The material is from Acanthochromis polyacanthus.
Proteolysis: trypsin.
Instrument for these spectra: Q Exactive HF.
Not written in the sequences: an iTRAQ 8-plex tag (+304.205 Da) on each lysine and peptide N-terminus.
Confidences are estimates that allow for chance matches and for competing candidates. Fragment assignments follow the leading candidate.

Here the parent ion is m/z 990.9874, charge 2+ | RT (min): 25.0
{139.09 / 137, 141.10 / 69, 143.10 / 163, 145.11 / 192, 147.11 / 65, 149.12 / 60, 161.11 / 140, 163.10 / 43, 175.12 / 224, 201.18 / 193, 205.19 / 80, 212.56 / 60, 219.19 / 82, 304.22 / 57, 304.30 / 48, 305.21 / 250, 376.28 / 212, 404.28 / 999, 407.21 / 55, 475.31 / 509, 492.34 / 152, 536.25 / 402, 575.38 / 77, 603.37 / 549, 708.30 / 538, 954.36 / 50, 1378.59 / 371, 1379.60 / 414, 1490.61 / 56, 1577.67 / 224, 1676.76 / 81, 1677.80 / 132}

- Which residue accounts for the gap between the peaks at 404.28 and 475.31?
  They sit 71.03 apart, and that matches alanine (A) (residue mass 71.04).

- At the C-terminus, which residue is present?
  Residue: arginine (R).

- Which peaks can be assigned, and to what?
  175.12	y1
305.21	intact tag
376.28	a1
404.28	b1
407.21	y3
475.31	b2
536.25	y4
575.38	a3
603.37	b3
708.30	y6
954.36	y8
1378.59	y12
1379.60	y12 M+1
1577.67	y14

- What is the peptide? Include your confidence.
  1) VAQPVVEMDGDEMTR, probability 99%

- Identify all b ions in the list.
  b1, b2 and b3.

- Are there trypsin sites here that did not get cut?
  There are none.

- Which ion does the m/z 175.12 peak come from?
  Identity of m/z 175.12: y1 - the last residue (R), charge 1+.

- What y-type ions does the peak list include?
  y1, y3, y4, y6, y8, y12 and y14.